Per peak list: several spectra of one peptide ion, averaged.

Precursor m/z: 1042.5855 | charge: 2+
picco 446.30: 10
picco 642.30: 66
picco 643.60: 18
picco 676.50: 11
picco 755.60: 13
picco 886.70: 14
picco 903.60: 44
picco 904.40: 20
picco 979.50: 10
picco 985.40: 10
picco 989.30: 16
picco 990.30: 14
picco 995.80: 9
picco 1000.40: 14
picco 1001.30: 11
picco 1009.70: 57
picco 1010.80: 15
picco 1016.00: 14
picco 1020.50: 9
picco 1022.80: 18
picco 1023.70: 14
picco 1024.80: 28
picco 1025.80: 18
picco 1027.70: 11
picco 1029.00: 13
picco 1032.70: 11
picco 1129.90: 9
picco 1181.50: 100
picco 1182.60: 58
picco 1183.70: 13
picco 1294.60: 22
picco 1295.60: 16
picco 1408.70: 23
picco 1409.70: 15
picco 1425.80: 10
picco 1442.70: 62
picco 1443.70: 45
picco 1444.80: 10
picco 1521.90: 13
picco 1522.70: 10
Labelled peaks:
1181.50	y11
642.30	y6
1442.70	b13
1182.60	y11 M+1
1443.70	b13 M+1
903.60	b8
1408.70	y13
1294.60	y12
904.40	b8 M+1
1295.60	y12 M+1
1409.70	y13 M+1
1000.40	b9
1521.90	y14 or b14-18
755.60	y7
676.50	b6
1001.30	b9 M+1
446.30	y4
1425.80	b13-17
Possible sequences:
#1 KSSFLLNLPEEAIPVAVEK (prob. 0.99)
Mods: none; Molecular formula: C96H158N22O29; Monoisotopic mass: 2083.1565 Da; Matched intensity: 62%; Bonds covered: 7 of 18; Protein match: Carboxylesterase 1E (Ces1e, Q63108); Location: 382-400; Organism: Rattus norvegicus

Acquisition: Species: Rattus norvegicus. For these spectra the fragmentation method was CID. Low-resolution MS/MS; allow 0.5 m/z on fragment masses.